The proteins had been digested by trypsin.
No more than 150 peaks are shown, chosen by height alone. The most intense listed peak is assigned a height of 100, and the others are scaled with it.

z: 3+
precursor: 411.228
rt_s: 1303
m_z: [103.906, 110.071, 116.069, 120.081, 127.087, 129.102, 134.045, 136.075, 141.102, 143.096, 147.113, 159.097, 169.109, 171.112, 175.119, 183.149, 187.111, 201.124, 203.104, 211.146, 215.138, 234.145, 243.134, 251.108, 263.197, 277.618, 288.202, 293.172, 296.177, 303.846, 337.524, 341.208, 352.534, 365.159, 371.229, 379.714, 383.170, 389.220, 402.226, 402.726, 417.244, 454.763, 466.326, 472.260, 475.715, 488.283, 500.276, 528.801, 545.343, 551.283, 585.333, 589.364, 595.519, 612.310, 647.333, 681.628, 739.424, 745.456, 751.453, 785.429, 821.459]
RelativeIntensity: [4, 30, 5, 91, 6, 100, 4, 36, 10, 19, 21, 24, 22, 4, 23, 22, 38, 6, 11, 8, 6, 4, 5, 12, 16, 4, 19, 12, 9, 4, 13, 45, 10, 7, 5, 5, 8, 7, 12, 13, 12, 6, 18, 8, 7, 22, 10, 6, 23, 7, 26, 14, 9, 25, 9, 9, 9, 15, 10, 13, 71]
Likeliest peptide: KLEEFPAEIR
Estimated confidence: firm
Formula: C56H90N14O17 | Theoretical neutral mass: 1230.6608 Da | Bond coverage: 7 of 9 | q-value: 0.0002 | Measured neutral mass: 1230.662 Da | Stretches of unproven order: K1-E3
Fragment ions: 175.119 y1, 288.202 y2, 417.244 y3, 488.283 y4, 585.333 y5, 293.172 y5^2, 371.229 b3, 500.276 b4, 647.333 b5, 120.081 imm F